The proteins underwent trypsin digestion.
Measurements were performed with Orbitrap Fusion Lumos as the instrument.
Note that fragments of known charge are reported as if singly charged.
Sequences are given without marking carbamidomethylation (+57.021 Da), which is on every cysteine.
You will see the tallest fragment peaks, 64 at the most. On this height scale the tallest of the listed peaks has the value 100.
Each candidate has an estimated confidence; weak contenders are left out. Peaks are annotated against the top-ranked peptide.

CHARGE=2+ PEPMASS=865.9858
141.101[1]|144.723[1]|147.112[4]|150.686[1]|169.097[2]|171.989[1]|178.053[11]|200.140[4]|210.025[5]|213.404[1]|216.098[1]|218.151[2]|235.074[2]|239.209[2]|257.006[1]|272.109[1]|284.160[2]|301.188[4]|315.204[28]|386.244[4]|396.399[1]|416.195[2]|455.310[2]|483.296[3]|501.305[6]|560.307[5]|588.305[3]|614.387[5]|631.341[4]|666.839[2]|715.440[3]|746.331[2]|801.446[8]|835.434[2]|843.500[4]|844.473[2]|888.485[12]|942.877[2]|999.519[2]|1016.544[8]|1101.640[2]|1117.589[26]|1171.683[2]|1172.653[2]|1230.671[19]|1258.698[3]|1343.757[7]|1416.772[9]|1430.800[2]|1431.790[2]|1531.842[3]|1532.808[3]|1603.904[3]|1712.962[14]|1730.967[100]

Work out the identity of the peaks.
1730.967: prec; 315.204: y3; 1117.589: y12; 1230.671: y13; 888.485: y10; 1416.772: b15; 1016.544: y11; 801.446: y9; 1343.757: y14; 501.305: b5; 614.387: b6; 560.307: y6; 631.341: y7; 843.500: b8; 386.244: y4; 147.112: y1; 200.140: b2; 301.188: b3; 483.296: b5-H2O; 715.440: b7; 1258.698: b13; 1531.842: y16; 1171.683: b12; 218.151: y2; 1430.800: y15; 169.097: int. AP; 284.160: b3-NH3; 999.519: y11-NH3; 216.098: int. QS

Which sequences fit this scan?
{"KATSLLTQSGLASSAPAK": "very high"}

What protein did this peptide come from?
Ribosomal L1 domain-containing protein 1 (Rsl1d1, Q8BVY0), residues 308 to 325.

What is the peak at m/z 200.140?
The signal at m/z 200.140 is annotated b2: the first 2 residues (KA), charge 1+.

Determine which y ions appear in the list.
y1, y2, y3, y4, y6, y7, y9, y10, y11, y12, y13, y14, y15 and y16.

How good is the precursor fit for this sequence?
m/z calculated: 865.9860. Resulting error: -0.2 ppm.